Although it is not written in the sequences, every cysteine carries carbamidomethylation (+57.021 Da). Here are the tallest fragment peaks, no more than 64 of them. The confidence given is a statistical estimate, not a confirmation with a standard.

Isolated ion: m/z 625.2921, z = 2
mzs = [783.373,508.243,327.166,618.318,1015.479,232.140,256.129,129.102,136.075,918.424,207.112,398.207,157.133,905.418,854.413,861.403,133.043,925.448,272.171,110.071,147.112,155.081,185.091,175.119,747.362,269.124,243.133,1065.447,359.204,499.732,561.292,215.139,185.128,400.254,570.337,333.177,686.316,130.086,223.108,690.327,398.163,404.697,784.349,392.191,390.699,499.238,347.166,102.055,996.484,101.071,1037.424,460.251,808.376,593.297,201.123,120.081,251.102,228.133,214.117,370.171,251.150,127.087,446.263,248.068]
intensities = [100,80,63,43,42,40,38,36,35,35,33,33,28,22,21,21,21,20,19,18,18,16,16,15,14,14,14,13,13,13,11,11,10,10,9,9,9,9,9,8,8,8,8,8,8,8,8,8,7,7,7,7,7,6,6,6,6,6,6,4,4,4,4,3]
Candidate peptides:
1. AYPGNEGTIDGR [almost certain]
Modified residues: none
Molecular formula: C52H80N16O20
Calculated mass: 1248.5735 Da
Error: -3.1 ppm
Share of listed intensity explained: 38%
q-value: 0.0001
Assignments: y(1) (175.119); y(2) (232.140); y(3) (347.166); y(4) (460.251); y(5) (561.292); y(6) (618.318); y(7) (747.362); y(8) (861.403); y(9) (918.424); y(10) (1015.479); y(10)++ (508.243); y(10)-H2O++ (499.238); y(10)-NH3++ (499.732); a(2) (207.112); internal-PGN (269.124); internal-PGNE (398.163); Imm-E (102.055); Imm-Y (136.075)

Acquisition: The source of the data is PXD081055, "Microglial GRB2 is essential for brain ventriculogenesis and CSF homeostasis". Sample source (organism): Mus musculus. Whole brain lysed in RIPA, reduced, alkylated, chloroform/methanol precipitated, LysC/trypsin digested, C18 desalted; nanoLC (nanoACQUITY C18, 180 min gradient) on Q Exactive Plus, data-dependent top-20 HCD, label-free quantification. Recorded for this sample: material: whole brain; genotype: microglia-specific Grb2 knockout (Cx3cr1-Cre Grb2 fl/fl); health: hydrocephalus. The digestion used trypsin. Instrument: Q Exactive Plus, HCD.